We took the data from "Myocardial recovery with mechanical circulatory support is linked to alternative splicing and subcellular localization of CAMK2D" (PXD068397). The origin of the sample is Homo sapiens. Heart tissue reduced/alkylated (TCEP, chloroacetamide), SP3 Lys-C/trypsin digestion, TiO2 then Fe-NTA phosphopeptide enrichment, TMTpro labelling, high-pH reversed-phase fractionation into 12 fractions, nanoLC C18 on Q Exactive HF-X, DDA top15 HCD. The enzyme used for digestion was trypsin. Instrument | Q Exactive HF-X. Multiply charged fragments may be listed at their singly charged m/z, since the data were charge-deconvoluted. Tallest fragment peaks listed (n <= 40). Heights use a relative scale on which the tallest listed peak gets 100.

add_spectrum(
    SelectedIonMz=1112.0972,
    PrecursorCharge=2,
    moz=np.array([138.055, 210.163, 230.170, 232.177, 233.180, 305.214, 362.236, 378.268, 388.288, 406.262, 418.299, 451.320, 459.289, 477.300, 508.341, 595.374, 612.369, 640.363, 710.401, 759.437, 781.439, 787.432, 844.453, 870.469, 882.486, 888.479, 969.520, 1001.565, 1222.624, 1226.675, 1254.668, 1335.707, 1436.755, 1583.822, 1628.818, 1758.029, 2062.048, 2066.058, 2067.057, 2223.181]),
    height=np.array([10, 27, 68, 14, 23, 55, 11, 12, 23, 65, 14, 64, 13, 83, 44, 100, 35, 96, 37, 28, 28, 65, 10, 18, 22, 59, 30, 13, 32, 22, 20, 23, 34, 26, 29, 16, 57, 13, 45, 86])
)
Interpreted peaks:
  451.320 y1+ +K[+304.2071]
  508.341 y2+ +G
  595.374 y3+ +S
  710.401 y4+ +D
  781.439 y5+ +A
  882.486 y6+ +T
  969.520 y7+ +S
  1222.624 y10+ +N[-17.0265]GV
  1335.707 y11+ +I
  1436.755 y12+ +T
  1583.822 y13+ +F
  406.262 b1+ +[+304.2071]-T
  477.300 b2+ +A
  640.363 b3+ +Y
  787.432 b4+ +F
  888.479 b5+ +T
  1001.565 b6+ +I
  1254.668 b9+ +N[-17.0265]GV
  1628.818 b13+
  459.289 b2-H2O+
  870.469 b5-H2O+
  378.268 a1+
  612.369 a3+
  759.437 a4+
  1226.675 a9+
  2223.181 parent+
  305.214 cleaved tag
Assignment: [+304.2071]-TAYFTIN[-17.0265]GVSTADSGK[+304.2071], probability 0.70
Precursor neutral mass: 2222.180 Da